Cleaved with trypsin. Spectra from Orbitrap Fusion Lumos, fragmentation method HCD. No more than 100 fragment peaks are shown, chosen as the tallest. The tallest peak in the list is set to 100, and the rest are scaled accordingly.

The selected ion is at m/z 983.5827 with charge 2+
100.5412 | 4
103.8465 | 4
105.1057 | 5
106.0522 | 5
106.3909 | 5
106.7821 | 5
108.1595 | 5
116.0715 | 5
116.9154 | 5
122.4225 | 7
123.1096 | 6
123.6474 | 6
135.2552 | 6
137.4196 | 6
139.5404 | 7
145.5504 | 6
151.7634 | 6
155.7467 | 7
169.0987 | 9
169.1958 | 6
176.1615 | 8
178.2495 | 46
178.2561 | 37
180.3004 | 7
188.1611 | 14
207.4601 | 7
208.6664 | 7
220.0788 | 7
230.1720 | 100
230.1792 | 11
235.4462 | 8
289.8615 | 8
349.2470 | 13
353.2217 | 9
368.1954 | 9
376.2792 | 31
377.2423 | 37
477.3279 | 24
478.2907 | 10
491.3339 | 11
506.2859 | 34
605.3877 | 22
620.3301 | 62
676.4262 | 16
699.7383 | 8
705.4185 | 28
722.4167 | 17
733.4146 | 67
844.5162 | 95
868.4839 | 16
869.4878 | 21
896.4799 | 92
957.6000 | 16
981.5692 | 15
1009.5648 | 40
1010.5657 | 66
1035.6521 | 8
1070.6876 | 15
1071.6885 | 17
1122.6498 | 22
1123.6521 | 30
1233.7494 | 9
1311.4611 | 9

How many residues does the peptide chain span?
The peptide has 13 residues.

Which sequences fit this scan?
[TMT6plex]-FENLYLLPAAQTK[TMT6plex], 99%

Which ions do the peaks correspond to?
PA internal 169.0987
intact tag 230.1720
a1 349.2470
LPAA internal 353.2217
PAAQ internal 368.1954
y1 376.2792
b1 377.2423
y2 477.3279
a2 478.2907
b2 506.2859
y3 605.3877
b3 620.3301
y4 676.4262
a4 705.4185
b4 733.4146
y6 844.5162
a5 868.4839
b5 896.4799
y7 957.6000
a6 981.5692
b6 1009.5648
y8 1070.6876
y8 13C 1071.6885
b7 1122.6498
b7 13C 1123.6521
y9 1233.7494

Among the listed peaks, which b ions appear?
b1, b2, b3, b4, b5, b6 and b7.

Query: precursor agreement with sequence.
The computed m/z is 983.5743; the error is therefore +8.5 ppm.

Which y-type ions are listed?
y1, y2, y3, y4, y6, y7, y8 and y9.

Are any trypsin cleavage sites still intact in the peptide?
None present.